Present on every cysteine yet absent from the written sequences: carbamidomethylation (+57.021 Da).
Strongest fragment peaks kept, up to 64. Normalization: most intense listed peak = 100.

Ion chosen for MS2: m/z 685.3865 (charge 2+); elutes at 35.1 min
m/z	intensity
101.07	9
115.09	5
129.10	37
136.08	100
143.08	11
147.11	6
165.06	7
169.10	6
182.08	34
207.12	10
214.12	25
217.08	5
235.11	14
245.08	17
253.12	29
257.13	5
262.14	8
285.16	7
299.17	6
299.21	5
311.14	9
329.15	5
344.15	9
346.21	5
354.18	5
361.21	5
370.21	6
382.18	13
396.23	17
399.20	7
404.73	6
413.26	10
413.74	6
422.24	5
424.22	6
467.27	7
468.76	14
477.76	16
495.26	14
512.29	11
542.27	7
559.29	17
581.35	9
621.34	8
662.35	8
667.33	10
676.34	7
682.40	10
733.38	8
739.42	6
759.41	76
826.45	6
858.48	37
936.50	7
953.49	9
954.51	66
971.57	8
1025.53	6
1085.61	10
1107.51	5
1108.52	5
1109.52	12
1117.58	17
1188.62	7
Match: AAAANIVPNTTGAAK (confidence 99%)
Elemental formula: C58H100N18O20
Theoretical neutral mass: 1368.7361 Da
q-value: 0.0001
Order taken from the database: P8-T11, G12-A14
Assigned peaks: 147.11 -> y1 +K, 346.21 -> y4 +GAA, 759.41 -> y8, 858.48 -> y9 +V, 971.57 -> y10 +I, 1085.61 -> y11 +N, 143.08 -> b2 +AA, 214.12 -> b3 +A, 285.16 -> b4 +A, 399.20 -> b5 +N, 512.29 -> b6 +I, 129.10 -> y1-H2O, 382.18 -> b5-NH3, 495.26 -> b6-NH3, 115.09 -> a2, 257.13 -> AAN internal, 299.17 -> ANI internal, 370.21 -> AANI internal, 542.27 -> PNTTGA internal

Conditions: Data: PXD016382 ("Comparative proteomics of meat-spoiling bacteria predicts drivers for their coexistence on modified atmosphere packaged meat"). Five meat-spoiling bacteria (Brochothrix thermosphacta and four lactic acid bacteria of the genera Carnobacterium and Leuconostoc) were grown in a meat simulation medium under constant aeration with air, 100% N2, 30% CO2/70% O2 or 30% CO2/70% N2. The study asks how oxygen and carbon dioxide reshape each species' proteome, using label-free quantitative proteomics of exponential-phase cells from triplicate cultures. Experimental condition: material: bacterial cells; medium: meat simulation medium; time: exponential growth phase. Proteins were proteolysed with trypsin. MS instrument: Q Exactive HF-X | fragmentation: HCD.